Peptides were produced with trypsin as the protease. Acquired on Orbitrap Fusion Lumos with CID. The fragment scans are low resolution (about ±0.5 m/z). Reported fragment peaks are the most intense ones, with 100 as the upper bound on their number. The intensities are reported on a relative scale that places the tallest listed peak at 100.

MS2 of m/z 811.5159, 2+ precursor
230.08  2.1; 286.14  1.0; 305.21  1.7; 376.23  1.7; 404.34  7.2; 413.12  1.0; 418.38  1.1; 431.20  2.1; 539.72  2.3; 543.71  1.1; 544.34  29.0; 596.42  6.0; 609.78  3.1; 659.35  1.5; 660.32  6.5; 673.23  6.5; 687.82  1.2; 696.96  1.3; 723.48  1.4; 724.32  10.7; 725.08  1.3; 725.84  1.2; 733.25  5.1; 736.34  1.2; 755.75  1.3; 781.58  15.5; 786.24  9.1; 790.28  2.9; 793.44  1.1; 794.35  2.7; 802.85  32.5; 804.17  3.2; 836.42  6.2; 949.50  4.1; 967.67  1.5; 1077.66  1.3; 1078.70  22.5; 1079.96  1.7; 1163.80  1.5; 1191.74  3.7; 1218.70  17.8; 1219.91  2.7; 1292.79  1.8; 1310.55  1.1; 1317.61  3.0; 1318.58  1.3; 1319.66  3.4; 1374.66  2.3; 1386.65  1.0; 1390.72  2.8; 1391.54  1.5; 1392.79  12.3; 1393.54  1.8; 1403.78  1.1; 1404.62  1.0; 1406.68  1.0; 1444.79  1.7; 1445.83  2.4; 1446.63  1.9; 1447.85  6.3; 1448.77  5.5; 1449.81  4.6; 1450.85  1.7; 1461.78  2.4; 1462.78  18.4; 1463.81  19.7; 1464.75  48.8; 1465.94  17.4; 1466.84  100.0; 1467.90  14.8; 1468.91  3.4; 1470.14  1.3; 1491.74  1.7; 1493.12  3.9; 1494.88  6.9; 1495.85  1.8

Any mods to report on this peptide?
Yes, as follows: a TMTpro tag on the N-terminus and a TMTpro tag on K2.

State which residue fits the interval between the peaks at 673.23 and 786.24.
A residue mass of 113.08, that of leucine or isoleucine (L/I), matches the observed gap of 113.01.

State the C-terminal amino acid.
It is arginine (R).

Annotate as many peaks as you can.
431.20 -> y3 | 544.34 -> y4 | 673.23 -> y5 | 786.24 -> y6 | 1218.70 -> y7 | 609.78 -> y7++ | 404.34 -> b1 | 836.42 -> b2 | 949.50 -> b3 | 1078.70 -> b4 | 1191.74 -> b5 | 596.42 -> b5++ | 1319.66 -> b6 | 1447.85 -> b7 | 724.32 -> b7++ | 802.85 -> precursor-H2O++ | 1448.77 -> b7 M+1

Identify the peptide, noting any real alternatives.
(+304.21)-VK(+304.21)LEIQQR
Estimated probability: 99%

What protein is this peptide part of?
Titin (TTN, Q8WZ42), residues 1925 to 1932.

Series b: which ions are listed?
b1, b2, b3, b4, b5, b6 and b7.

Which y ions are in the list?
y3, y4, y5, y6 and y7.